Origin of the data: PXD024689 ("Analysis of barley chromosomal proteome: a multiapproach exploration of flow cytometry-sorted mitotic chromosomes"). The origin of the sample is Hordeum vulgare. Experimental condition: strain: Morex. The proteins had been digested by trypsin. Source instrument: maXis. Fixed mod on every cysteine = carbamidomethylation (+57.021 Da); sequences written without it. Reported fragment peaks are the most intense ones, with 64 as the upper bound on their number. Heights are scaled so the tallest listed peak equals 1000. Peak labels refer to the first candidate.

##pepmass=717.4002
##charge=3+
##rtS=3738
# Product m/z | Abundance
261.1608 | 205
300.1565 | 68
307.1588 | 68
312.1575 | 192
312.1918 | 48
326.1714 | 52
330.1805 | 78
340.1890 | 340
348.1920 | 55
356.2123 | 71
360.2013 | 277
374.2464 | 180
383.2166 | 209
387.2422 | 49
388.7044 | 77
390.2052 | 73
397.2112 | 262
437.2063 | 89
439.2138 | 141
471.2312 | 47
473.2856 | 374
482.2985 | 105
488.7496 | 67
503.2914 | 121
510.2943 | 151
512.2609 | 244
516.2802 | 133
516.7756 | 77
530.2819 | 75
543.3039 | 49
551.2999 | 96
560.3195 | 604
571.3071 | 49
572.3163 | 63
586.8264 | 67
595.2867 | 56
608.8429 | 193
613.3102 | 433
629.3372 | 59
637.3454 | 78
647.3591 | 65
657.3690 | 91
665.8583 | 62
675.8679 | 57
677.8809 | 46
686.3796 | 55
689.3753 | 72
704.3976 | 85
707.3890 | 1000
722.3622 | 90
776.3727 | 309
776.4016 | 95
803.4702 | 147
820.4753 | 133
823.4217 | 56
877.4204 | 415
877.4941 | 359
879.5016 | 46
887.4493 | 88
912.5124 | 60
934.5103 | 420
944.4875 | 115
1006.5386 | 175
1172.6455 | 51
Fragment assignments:
360.20  y3
473.29  y4
560.32  y5
707.39  y6
820.48  y7
877.49  y8
1006.54  y9
608.84  y11²⁺
803.47  b7
934.51  b8
516.28  b9²⁺
637.35  b11²⁺
665.86  b12²⁺
689.38  y6-H2O
261.16  internal-FL
300.16  internal-IEG
330.18  internal-SFL-H2O
340.19  internal-PIE
348.19  internal-SFL
397.21  internal-PIEG
471.23  internal-MPIE
510.29  internal-PIEGI
657.37  internal-PIEGIF
ID: VLDKSFLMPIEGIFSIQGR
Confidence in the match: 99%
Error: +8.5 ppm
Share of listed intensity explained: 55%
Cleavages seen: 10 of 18
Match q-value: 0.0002
Measured neutral mass: 2149.179 Da
Order taken from the database: V1-L7, Q17-R19